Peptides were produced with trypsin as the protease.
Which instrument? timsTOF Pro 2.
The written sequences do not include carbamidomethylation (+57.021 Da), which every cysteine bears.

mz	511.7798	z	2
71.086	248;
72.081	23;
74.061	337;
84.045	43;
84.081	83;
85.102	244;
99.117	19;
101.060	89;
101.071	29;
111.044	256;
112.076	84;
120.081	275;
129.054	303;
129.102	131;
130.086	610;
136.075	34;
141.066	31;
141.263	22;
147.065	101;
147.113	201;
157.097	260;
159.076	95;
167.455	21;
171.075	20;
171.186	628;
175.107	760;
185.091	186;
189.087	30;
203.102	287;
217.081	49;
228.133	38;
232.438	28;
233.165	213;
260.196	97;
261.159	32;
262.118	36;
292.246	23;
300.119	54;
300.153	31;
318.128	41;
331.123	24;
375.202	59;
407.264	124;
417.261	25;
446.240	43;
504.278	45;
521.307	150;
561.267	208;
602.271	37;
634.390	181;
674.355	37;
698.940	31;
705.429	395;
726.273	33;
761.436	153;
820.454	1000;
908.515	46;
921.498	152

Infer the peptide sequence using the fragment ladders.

Precursor m/z 511.7798 at 2+ works out to 1021.545 Da neutral mass.

y fragments, read from the C-terminus, starting with one water and one proton (19.018):
y1 147.113: +128.095 = K
y2 260.196: +113.083 = L/I
y3 407.264: +147.068 = F
y4 521.307: +114.043 = N
y5 634.390: +113.083 = L/I
y6 705.429: +71.039 = A
y7 820.454: +115.025 = D
y8 921.498: +101.044 = T
Taking the last y ion from MH+ leaves 101.05 = T

b ions in order from the N-terminus, measured from a proton (1.007):
b2 203.102: +202.095 = a gap consistent with A + M, or T + T
b3 318.128: +115.026 = D

Match = TTDALNFLK, mass (calc.) = 1021.544 Da. The masses do not tell L from I, so that choice is not read from the ladders.

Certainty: 0.99
Peak assignments:
74.061  a_1
84.081  Imm-K-NH3
120.081  Imm-F
129.102  y_1-H2O
130.086  y_1-NH3
147.113  y_1
175.107  a_2
185.091  b_2-H2O
189.087  int(TD-CO)
203.102  b_2
217.081  int(TD)
228.133  int(LN)
260.196  y_2
261.159  y_4^2+
262.118  int(NF)
300.119  b_3-H2O
300.153  int(DAL)
318.128  b_3
375.202  int(LNF)
407.264  y_3
446.240  int(ALNF)
504.278  y_4-NH3
521.307  y_4
634.390  y_5
705.429  y_6
820.454  y_7
921.498  y_8